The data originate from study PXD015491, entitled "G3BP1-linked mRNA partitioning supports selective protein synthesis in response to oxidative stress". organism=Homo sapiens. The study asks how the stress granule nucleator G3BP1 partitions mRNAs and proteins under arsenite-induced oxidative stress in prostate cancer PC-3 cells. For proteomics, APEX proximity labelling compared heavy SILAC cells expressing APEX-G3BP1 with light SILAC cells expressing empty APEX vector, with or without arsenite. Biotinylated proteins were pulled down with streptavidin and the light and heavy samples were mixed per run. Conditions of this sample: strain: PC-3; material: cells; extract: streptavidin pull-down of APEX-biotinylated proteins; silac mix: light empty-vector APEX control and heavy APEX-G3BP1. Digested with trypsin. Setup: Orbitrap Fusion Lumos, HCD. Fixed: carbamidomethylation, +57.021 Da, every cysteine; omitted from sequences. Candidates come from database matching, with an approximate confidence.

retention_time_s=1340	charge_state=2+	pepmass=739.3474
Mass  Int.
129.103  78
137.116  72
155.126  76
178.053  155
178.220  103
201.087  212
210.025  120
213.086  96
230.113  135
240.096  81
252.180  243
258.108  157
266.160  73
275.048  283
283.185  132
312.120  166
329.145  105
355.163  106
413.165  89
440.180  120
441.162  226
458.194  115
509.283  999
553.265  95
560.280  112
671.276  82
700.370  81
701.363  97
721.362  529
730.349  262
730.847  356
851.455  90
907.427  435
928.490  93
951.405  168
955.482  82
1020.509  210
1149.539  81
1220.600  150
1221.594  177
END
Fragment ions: 137.12 is y1-H2O | 155.13 is y1 | 201.09 is internal-EA | 213.09 is internal-PD | 230.11 is a2 | 240.10 is b2-H2O | 258.11 is b2 | 266.16 is y2-NH3 | 283.19 is y2 | 312.12 is b3-NH3 | 329.15 is b3 | 355.16 is internal-PEQ | 440.18 is b4-H2O | 441.16 is b4-NH3 | 458.19 is b4 | 509.28 is y4 | 553.27 is b5-H2O | 721.36 is y6 | 730.35 is prec-H2O 2+ | 730.85 is prec-H2O 2+ M+1 | 907.43 is y8 | 951.41 is b9-H2O | 1020.51 is y9 | 1149.54 is y10 | 1220.60 is y11 | 1221.59 is y11 M+1
Candidates, best first:
  QEAELGEPDPEQK(+8) (confidence 0.99)
Chemical formula: C55[13C]6H96N14[15N]2O26 | Calculated monoisotopic mass: 1476.6824 Da | Mass error: -1.4 ppm | Share of listed intensity explained: 76% | Species: Homo sapiens | Precursor neutral mass: 1476.680 Da | Order not fixed by the main ion series: Q1-E2, G6-E7, P8-D9, P10-E11